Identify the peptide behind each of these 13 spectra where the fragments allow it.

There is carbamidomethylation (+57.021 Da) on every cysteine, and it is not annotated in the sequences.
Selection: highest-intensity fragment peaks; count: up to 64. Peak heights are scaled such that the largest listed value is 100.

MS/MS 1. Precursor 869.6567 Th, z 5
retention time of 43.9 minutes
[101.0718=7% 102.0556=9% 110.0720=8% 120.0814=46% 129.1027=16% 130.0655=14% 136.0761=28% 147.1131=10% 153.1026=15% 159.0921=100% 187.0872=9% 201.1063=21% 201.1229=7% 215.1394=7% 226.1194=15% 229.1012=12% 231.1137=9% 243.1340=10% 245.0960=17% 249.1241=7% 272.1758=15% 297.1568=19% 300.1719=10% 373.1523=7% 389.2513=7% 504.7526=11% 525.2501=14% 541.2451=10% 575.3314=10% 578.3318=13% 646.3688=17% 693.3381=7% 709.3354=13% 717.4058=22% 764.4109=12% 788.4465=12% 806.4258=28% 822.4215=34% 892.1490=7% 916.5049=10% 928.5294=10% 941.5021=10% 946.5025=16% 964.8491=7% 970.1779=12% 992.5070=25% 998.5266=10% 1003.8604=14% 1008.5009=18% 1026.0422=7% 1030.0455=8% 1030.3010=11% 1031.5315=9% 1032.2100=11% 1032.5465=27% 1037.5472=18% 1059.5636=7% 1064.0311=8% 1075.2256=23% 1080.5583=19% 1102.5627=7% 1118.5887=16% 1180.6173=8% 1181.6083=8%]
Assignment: PM[Oxidation]PQAPALWIETTAYALLHLLLHEGKAEMADQAAAWLTR
ID confidence: possible
Lower-ranked matches: PMPQAPALWIETTAYALLHLLLHEGKAEM[Oxidation]ADQAAAWLTR, unlikely
Precursor neutral mass: 4343.247 Da
Explained peaks, taking the likeliest candidate: {"159.0921": "imm(W)", "822.4215": "b8", "136.0761": "imm(Y)", "1032.5465": "y28³⁺ M+1", "1075.2256": "y29³⁺", "717.4058": "y6", "297.1568": "internal-PQA", "1008.5009": "b9", "646.3688": "y5", "245.0960": "b2", "578.3318": "internal-PQAPAL", "709.3354": "b7", "788.4465": "y7", "1032.2100": "y28³⁺", "575.3314": "y4", "916.5049": "y8", "541.2451": "b5", "998.5266": "y27³⁺", "1031.5315": "y9", "102.0556": "imm(E)", "110.0720": "imm(H)", "101.0718": "imm(Q)", "373.1523": "internal-M[Oxidation]PQ", "389.2513": "y3", "1102.5627": "y10", "964.8491": "y26³⁺"}

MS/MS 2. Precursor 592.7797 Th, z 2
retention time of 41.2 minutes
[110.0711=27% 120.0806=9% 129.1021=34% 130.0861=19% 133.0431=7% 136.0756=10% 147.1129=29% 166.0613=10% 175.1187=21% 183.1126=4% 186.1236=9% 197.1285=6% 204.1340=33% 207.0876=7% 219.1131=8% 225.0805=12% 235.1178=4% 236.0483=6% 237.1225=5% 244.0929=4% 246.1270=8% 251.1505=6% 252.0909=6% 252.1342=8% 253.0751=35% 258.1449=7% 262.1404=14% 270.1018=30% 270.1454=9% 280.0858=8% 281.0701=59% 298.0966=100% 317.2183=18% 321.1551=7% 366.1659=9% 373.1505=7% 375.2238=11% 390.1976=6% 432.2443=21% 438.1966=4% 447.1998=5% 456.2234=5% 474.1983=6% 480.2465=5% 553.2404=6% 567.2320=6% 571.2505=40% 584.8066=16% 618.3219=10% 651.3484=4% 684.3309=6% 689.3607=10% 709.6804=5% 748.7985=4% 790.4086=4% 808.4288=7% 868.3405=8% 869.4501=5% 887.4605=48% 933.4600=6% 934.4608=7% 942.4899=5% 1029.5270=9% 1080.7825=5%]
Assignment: CHPTAWDLGK
ID confidence: confident
Modifications: only the fixed ones; Calculated mass: 1183.5444 Da; Explained intensity: 59%; Precursor neutral mass: 1183.545 Da
Explained peaks: {"298.0966": "b2", "887.4605": "y8", "571.2505": "internal-PTAWD", "129.1021": "y1-H2O", "204.1340": "y2", "270.1018": "a2", "147.1129": "y1", "110.0711": "imm(H)", "432.2443": "y4", "130.0861": "y1-NH3", "317.2183": "y3", "618.3219": "y5", "689.3607": "y6", "270.1454": "internal-PTA", "186.1236": "y2-H2O", "252.1342": "internal-PTA-H2O", "868.3405": "b7", "280.0858": "b2-H2O", "373.1505": "internal-AWD", "133.0431": "a1", "567.2320": "b5", "684.3309": "internal-PTAWDL", "474.1983": "internal-TAWD", "869.4501": "y8-H2O", "456.2234": "internal-PTAW", "790.4086": "y7", "235.1178": "internal-HP"}

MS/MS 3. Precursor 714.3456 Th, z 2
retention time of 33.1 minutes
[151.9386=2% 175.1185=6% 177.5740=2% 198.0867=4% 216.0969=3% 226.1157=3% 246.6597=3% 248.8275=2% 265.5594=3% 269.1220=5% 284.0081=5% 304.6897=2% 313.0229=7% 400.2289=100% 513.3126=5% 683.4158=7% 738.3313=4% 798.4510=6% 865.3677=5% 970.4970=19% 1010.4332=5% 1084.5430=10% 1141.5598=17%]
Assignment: GASAGNGDDGLIPQR
ID confidence: confident
Modifications: none; Calculated mass: 1426.6801 Da; Explained intensity: 82%; Precursor neutral mass: 1426.677 Da
Explained peaks: {"400.2289": "y3", "970.4970": "y9", "1141.5598": "y11", "1084.5430": "y10", "683.4158": "y6", "175.1185": "y1", "798.4510": "y7", "513.3126": "y4", "269.1220": "b4-H2O", "198.0867": "b3-H2O", "216.0969": "b3", "226.1157": "internal-PQ"}

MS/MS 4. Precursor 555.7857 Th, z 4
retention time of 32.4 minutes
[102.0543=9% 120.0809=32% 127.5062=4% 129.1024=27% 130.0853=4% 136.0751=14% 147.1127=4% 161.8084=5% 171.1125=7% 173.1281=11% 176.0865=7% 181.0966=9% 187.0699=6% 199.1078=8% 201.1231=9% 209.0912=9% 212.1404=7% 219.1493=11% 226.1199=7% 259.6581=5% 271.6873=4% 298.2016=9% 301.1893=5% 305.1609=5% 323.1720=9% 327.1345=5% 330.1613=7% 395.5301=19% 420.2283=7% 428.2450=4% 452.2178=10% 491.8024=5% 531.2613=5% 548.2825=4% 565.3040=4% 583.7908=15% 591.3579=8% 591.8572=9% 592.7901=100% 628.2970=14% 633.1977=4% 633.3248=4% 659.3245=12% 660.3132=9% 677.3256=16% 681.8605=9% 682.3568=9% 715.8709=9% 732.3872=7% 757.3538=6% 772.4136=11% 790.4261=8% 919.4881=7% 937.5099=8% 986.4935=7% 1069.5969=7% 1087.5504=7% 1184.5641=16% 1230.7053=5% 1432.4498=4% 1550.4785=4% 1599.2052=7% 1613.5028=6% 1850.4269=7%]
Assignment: QPPPQEIFVPTTKEPCHSK
ID confidence: confident
Modifications: only the fixed ones; Calculated mass: 2219.1045 Da; Explained intensity: 60%; Precursor neutral mass: 2219.114 Da
Explained peaks: {"592.7901": "y10²⁺", "120.0809": "imm(F)", "129.1024": "y1-H2O", "395.5301": "y10³⁺", "677.3256": "b6", "1184.5641": "y10", "583.7908": "y10-H2O²⁺", "628.2970": "y5", "659.3245": "b6-H2O", "772.4136": "y13²⁺", "452.2178": "internal-PPQE", "181.0966": "internal-PT-H2O", "209.0912": "b2-NH3", "102.0543": "imm(E)", "323.1720": "b3", "715.8709": "y12²⁺", "199.1078": "internal-PT", "171.1125": "internal-PT-CO", "420.2283": "b4", "226.1199": "b2", "732.3872": "b13²⁺", "305.1609": "b3-H2O", "531.2613": "b5-NH3", "147.1127": "y1", "548.2825": "b5", "130.0853": "y1-NH3", "633.3248": "y16³⁺"}

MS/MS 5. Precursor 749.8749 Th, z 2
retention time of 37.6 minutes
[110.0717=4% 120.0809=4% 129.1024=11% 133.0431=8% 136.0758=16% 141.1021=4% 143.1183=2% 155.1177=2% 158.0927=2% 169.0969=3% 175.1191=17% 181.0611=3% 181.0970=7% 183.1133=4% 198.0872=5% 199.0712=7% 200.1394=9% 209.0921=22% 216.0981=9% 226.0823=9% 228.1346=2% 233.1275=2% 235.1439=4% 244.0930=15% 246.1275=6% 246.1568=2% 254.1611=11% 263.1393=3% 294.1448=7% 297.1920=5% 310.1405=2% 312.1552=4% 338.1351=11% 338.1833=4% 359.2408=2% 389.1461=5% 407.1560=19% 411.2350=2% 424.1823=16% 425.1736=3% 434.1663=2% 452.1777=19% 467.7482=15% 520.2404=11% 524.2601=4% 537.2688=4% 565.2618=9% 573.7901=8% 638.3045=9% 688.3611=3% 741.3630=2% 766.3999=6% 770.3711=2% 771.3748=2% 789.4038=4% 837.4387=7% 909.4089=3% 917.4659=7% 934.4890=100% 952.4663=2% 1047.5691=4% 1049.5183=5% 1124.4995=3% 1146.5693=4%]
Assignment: [Gln->pyro-Glu]-QPENIPAKNWYR
ID confidence: confident
Modifications: cyclisation to pyroglutamate on the N-terminus; Calculated mass: 1497.7365 Da; Explained intensity: 68%; Precursor neutral mass: 1497.735 Da
Explained peaks: {"934.4890": "y7", "209.0921": "b2", "452.1777": "b4", "175.1191": "y1", "136.0758": "imm(Y)", "424.1823": "a4", "244.0930": "internal-EN", "467.7482": "y7²⁺", "338.1351": "b3", "226.0823": "internal-EN-H2O", "200.1394": "internal-AK", "638.3045": "y4", "565.2618": "b5", "216.0981": "internal-EN-CO", "181.0970": "a2", "917.4659": "y7-NH3", "837.4387": "y6", "766.3999": "y5", "297.1920": "internal-PAK", "524.2601": "y3", "1047.5691": "y8", "141.1021": "internal-PA-CO", "537.2688": "a5", "338.1833": "y2", "169.0969": "internal-PA", "434.1663": "b4-H2O", "310.1405": "a3", "411.2350": "internal-PAKN", "228.1346": "internal-NI", "741.3630": "precursor-NH3²⁺", "158.0927": "y1-NH3"}

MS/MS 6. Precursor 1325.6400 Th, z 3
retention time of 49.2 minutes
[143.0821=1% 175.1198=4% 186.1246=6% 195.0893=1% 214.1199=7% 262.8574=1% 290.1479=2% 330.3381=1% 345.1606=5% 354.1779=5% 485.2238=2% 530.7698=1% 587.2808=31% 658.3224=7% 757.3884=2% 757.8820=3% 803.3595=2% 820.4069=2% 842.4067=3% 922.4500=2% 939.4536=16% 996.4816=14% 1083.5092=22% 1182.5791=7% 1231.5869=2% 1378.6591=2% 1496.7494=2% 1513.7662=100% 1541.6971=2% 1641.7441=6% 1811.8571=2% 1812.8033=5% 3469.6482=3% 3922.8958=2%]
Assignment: AFDPLKNQDEINKN[Deamidated]VMSAFGLTDDQVSGPPSAPAEDR
ID confidence: unlikely
Lower-ranked matches: AFDPLKN[Deamidated]QDEINKNVMSAFGLTDDQVSGPPSAPAEDR, unlikely; AFDPLKNQDEIN[Deamidated]KNVMSAFGLTDDQVSGPPSAPAEDR, unlikely; AFDPLKNQ[Deamidated]DEINKNVMSAFGLTDDQVSGPPSAPAEDR, unlikely
Precursor neutral mass: 3973.898 Da
Explained peaks, taking the likeliest candidate: {"1513.7662": "b13", "587.2808": "y5", "1083.5092": "y11", "939.4536": "y9", "996.4816": "y10", "658.3224": "y6", "1182.5791": "y12", "1641.7441": "y16", "175.1198": "y1", "842.4067": "y8", "1811.8571": "y18", "757.3884": "b13²⁺", "290.1479": "y2", "1496.7494": "b13-NH3"}

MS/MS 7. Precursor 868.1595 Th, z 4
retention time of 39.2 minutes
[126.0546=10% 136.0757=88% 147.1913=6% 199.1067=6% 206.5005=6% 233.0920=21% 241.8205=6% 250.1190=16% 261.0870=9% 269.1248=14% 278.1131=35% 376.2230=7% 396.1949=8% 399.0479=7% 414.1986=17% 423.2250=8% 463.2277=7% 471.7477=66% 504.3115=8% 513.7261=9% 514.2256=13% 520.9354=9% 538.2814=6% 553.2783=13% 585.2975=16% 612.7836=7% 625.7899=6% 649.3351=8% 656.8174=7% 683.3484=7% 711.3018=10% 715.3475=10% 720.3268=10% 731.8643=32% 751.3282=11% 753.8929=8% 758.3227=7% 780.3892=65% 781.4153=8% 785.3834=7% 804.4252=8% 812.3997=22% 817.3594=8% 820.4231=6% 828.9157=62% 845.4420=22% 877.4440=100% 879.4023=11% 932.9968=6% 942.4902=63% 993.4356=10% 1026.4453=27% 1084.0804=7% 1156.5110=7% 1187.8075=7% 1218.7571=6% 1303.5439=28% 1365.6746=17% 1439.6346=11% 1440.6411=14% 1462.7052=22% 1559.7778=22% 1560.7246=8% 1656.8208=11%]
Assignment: YNPGNPHNVYM[Oxidation]PTSQPPPPPYYPPEDKKTQ
ID confidence: confident
Modifications: oxidation on M11; Calculated mass: 3468.6085 Da; Explained intensity: 73%; Precursor neutral mass: 3468.609 Da
Explained peaks: {"877.4440": "y15²⁺", "136.0757": "imm(Y)", "471.7477": "y8²⁺", "780.3892": "y13²⁺", "942.4902": "y8", "828.9157": "y14²⁺", "278.1131": "b2", "731.8643": "y12²⁺", "1303.5439": "b11", "1559.7778": "y13", "1462.7052": "y12", "845.4420": "y7", "414.1986": "internal-PTSQ", "1365.6746": "y11", "585.2975": "y15³⁺", "250.1190": "a2", "269.1248": "internal-NPG", "553.2783": "y9²⁺", "751.3282": "b13²⁺", "1656.8208": "y14", "715.3475": "internal-PPPPYY", "993.4356": "b9", "261.0870": "b2-NH3", "649.3351": "internal-PPPPPY", "504.3115": "y4", "423.2250": "y7²⁺", "1156.5110": "b10", "376.2230": "y3", "683.3484": "y11²⁺", "758.3227": "internal-PHNVYM[Oxidation]", "463.2277": "y8-NH3²⁺", "199.1067": "internal-PT"}

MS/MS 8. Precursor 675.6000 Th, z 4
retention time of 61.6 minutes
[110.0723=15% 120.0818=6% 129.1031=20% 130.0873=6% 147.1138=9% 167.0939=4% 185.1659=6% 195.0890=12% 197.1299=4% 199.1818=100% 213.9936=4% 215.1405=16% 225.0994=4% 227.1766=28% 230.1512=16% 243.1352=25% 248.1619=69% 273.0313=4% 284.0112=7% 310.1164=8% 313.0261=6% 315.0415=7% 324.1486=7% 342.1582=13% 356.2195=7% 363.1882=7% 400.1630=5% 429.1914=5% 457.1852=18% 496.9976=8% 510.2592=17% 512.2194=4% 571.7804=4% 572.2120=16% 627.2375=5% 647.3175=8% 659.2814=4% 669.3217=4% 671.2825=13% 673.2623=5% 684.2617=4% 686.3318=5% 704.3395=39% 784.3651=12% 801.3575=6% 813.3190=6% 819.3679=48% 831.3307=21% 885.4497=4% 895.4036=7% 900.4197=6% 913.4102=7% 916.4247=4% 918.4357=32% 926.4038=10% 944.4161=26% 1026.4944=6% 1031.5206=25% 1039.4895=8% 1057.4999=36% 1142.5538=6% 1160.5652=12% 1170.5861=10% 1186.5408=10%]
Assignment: QKLLFGHSTEGDILELVDGHFDTK
ID confidence: probable
Modifications: none; Calculated mass: 2698.3602 Da; Explained intensity: 48%; Precursor neutral mass: 2698.371 Da
Explained peaks: {"248.1619": "y2", "819.3679": "y7", "704.3395": "y6", "918.4357": "y8", "1031.5206": "y9", "129.1031": "y1-H2O", "457.1852": "internal-DGHF", "510.2592": "y4", "230.1512": "y2-H2O", "110.0723": "imm(H)", "342.1582": "internal-FGH", "1160.5652": "y10", "147.1138": "y1", "647.3175": "y5", "310.1164": "internal-DGH", "356.2195": "internal-ILE", "363.1882": "y3", "1142.5538": "y10-H2O", "801.3575": "y7-H2O", "900.4197": "y8-H2O", "120.0818": "imm(F)", "130.0873": "y1-NH3", "1026.4944": "y19-H2O²⁺", "429.1914": "internal-FGHS", "400.1630": "internal-HFD", "686.3318": "y6-H2O", "571.7804": "y10-H2O²⁺"}

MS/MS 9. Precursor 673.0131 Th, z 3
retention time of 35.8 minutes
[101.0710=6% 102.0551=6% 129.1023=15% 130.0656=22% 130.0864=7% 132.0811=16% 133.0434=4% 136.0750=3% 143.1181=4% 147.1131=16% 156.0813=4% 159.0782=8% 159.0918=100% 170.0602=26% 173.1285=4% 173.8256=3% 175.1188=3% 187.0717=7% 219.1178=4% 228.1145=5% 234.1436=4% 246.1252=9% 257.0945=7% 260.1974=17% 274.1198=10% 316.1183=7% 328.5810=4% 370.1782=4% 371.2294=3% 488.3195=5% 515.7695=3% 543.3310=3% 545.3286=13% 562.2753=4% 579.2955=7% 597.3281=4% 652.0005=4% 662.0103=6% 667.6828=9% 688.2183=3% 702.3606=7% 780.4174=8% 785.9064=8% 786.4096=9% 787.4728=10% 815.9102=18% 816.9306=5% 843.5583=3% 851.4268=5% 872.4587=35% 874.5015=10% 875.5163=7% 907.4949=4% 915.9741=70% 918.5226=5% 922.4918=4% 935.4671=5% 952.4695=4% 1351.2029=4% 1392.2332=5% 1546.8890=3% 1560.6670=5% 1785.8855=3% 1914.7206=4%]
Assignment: WSLARPQGSCSLEGVEIK
ID confidence: probable
Modifications: only the fixed ones; Calculated mass: 2016.0099 Da; Explained intensity: 55%; Precursor neutral mass: 2016.017 Da
Explained peaks: {"159.0918": "imm(W)", "915.9741": "y17²⁺", "872.4587": "y16²⁺", "815.9102": "y15²⁺", "260.1974": "y2", "147.1131": "y1", "129.1023": "y1-H2O", "545.3286": "y5", "274.1198": "b2", "246.1252": "a2", "159.0782": "internal-EG-CO", "130.0864": "y1-NH3", "187.0717": "internal-EG", "101.0710": "imm(Q)", "102.0551": "imm(E)", "133.0434": "imm(C(cam))", "371.2294": "y3-H2O"}

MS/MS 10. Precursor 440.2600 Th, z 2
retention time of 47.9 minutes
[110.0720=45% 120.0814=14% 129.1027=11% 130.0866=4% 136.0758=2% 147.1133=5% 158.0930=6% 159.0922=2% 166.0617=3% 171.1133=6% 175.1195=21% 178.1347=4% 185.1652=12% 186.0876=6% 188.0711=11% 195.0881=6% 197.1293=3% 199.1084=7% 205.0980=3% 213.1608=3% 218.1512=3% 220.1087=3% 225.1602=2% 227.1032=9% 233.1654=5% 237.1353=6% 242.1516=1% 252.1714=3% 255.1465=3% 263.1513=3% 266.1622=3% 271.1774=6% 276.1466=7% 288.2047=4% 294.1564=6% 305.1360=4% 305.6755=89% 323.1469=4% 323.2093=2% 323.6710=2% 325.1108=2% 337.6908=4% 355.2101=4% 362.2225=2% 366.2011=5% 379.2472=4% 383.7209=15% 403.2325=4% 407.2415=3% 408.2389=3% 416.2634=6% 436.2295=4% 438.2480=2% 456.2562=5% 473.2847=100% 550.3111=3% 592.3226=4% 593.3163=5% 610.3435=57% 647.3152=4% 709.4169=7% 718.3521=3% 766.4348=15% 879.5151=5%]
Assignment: LGVHGQLR
ID confidence: confident
Modifications: none; Calculated mass: 878.5086 Da; Explained intensity: 73%; Precursor neutral mass: 878.505 Da
Explained peaks: {"473.2847": "y4", "305.6755": "y5²⁺", "610.3435": "y5", "110.0720": "imm(H)", "175.1195": "y1", "383.7209": "y7²⁺", "766.4348": "y7", "709.4169": "y6", "171.1133": "b2", "294.1564": "internal-GVH", "195.0881": "internal-HG", "416.2634": "y3", "271.1774": "y2-NH3", "237.1353": "internal-VH", "158.0930": "y1-NH3", "186.0876": "internal-GQ", "456.2562": "y4-NH3", "593.3163": "y5-NH3", "879.5151": "precursor", "355.2101": "y6²⁺", "288.2047": "y2", "436.2295": "internal-HGQL", "323.1469": "internal-HGQ", "592.3226": "b6", "379.2472": "a4", "252.1714": "b3-H2O", "407.2415": "b4", "242.1516": "internal-QL"}

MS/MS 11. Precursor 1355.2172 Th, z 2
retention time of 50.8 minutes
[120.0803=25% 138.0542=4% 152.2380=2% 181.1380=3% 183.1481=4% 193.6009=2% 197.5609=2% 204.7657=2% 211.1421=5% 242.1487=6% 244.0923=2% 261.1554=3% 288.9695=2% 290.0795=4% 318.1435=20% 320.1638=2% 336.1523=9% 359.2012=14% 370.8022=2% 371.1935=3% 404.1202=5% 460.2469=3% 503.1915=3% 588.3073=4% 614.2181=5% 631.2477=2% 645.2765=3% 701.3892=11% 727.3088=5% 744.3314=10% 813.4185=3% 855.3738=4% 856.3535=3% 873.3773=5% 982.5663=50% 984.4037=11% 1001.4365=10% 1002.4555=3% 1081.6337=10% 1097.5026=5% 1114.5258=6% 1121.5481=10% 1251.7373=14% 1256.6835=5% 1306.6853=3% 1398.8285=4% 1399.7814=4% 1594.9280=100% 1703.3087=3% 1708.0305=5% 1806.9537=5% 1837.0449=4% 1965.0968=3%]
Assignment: LQCENVQEIPVFGIVPAIIQTPSR via the M+1 peak
ID confidence: likely
Lower-ranked matches: LQCENVQ[Deamidated]EIPVFGIVPAIIQTPSR, unlikely
Precursor neutral mass: 2708.420 Da (M+1 peak)
Explained peaks, taking the likeliest candidate: {"1594.9280": "y15", "982.5663": "y9", "120.0803": "imm(F)", "359.2012": "y3", "1251.7373": "y12", "984.4037": "b8-NH3", "701.3892": "y6", "1081.6337": "y10", "744.3314": "b6", "1001.4365": "b8", "242.1487": "b2", "1114.5258": "b9", "1708.0305": "y16", "404.1202": "internal-CEN", "1097.5026": "b9-NH3", "211.1421": "internal-IP", "727.3088": "b6-NH3", "290.0795": "internal-CE", "1398.8285": "y13", "183.1481": "internal-IP-CO", "1837.0449": "y17", "855.3738": "b7-NH3", "588.3073": "y5", "460.2469": "y4", "1965.0968": "y18", "371.1935": "internal-QEI", "503.1915": "internal-CENV", "645.2765": "b5", "244.0923": "internal-EN"}

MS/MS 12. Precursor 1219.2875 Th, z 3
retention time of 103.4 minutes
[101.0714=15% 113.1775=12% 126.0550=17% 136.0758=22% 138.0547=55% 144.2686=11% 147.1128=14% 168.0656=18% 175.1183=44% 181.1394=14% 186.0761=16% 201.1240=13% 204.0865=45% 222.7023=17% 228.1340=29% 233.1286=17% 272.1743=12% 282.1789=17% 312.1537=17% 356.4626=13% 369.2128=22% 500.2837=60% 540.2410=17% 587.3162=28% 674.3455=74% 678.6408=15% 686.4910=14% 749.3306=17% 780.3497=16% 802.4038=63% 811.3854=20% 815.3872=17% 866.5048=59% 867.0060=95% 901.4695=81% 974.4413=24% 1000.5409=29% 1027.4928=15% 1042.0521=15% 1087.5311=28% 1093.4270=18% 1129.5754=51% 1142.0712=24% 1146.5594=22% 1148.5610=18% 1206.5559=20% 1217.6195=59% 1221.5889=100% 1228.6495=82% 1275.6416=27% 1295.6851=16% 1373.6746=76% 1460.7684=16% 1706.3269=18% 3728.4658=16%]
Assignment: VQPTQQSHPQIEPANQELSSNIVEVVQSSPVER via the M+1 peak
ID confidence: likely
Lower-ranked matches: VQPTQQSHPQIEPAN[Deamidated]QELSSNIVEVVQSSPVER, unlikely; VQPTQQSHPQIEPANQELSSN[Deamidated]IVEVVQSSPVER, unlikely
Precursor neutral mass: 3654.841 Da (M+1 peak)
Explained peaks, taking the likeliest candidate: {"1228.6495": "y11", "901.4695": "y8", "1373.6746": "b12", "674.3455": "y6", "802.4038": "y7", "500.2837": "y4", "1129.5754": "y10", "175.1183": "y1", "1000.5409": "y9", "228.1340": "b2", "587.3162": "y5", "1148.5610": "b21-H2O²⁺", "540.2410": "internal-PANQE", "101.0714": "imm(Q)"}

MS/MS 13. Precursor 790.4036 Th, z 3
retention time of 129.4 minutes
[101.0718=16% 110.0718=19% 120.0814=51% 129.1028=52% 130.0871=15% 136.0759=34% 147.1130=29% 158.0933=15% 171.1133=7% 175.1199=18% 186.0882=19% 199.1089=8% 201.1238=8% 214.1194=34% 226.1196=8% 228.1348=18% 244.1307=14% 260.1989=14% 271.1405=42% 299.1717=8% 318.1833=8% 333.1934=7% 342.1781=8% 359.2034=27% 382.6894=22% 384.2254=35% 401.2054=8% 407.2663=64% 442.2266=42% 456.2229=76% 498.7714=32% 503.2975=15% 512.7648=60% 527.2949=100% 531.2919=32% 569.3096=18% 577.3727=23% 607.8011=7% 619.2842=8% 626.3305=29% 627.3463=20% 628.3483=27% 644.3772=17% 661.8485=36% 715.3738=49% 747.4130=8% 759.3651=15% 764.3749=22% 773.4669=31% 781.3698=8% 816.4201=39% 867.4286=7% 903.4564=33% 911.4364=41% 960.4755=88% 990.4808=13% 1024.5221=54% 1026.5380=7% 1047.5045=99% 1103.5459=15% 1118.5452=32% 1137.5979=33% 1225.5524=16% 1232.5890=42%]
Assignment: PTAAHTANFLLNASGSTSTPAPSR
ID confidence: confident
Modifications: none; Calculated mass: 2368.1771 Da; Explained intensity: 63%; Precursor neutral mass: 2368.189 Da
Explained peaks: {"527.2949": "y5", "1047.5045": "y11", "960.4755": "y10", "456.2229": "b9²⁺", "512.7648": "b10²⁺", "1024.5221": "b10", "120.0814": "imm(F)", "715.3738": "y7", "1232.5890": "y13", "911.4364": "b9", "816.4201": "y8", "661.8485": "b13²⁺", "1137.5979": "b11", "903.4564": "y9", "1118.5452": "y12", "626.3305": "b12²⁺", "359.2034": "y3", "628.3483": "y6", "382.6894": "b8²⁺", "764.3749": "b8", "186.0882": "internal-AN", "110.0718": "imm(H)", "569.3096": "b11²⁺", "175.1199": "y1", "228.1348": "internal-LN", "158.0933": "y1-NH3", "244.1307": "internal-TAA", "299.1717": "internal-LNA", "226.1196": "internal-TAA-H2O", "199.1089": "b2", "342.1781": "y3-NH3", "607.8011": "y13-H2O²⁺", "171.1133": "a2"}

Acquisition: The origin of the sample is Homo sapiens. Fragmented by HCD.